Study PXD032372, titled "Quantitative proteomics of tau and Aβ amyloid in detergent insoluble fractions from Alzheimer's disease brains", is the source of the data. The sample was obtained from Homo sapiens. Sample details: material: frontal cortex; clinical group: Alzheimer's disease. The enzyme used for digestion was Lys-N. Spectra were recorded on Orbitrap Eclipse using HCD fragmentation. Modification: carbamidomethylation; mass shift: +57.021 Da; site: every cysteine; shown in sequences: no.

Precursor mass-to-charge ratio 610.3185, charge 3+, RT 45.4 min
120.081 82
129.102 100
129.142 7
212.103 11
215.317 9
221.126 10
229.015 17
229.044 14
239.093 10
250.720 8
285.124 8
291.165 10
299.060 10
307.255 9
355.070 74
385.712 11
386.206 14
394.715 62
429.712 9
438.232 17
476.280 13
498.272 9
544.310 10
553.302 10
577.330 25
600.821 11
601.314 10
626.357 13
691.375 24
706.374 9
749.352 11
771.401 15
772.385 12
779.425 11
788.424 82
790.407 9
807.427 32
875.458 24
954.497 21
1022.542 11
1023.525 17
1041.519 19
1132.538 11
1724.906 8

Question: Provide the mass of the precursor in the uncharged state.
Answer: 1827.934 Da, calculated as (m/z − 1.00728) × 3.

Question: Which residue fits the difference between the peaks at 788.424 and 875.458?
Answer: The distance between the peaks is 87.034, which fits the residue mass of serine (S), 87.032.

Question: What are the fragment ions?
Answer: {"F immonium": 120.081, "internal-PN": 212.103, "y3": 291.165, "y8-H2O++": 385.712, "y8-NH3++": 386.206, "y8++": 394.715, "y9-NH3++": 429.712, "y9++": 438.232, "y5": 476.280, "y6": 577.330, "internal-PNTGKK": 626.357, "y7": 691.375, "b6": 706.374, "y8-NH3": 771.401, "a7": 779.425, "y8": 788.424, "b7-NH3": 790.407, "b7": 807.427, "y9": 875.458, "b8": 954.497, "b9-H2O": 1023.525, "b9": 1041.519}

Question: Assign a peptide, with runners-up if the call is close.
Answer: KLTFDTTFSPNTGKKSG (confident)

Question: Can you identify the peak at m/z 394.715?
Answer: The ion y8++ gives the peak at m/z 394.715; it corresponds to the last 8 residues (PNTGKKSG), charge 2+.

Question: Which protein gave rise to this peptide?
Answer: Non-selective voltage-gated ion channel VDAC2 (VDAC2, P45880), residues 107 to 123.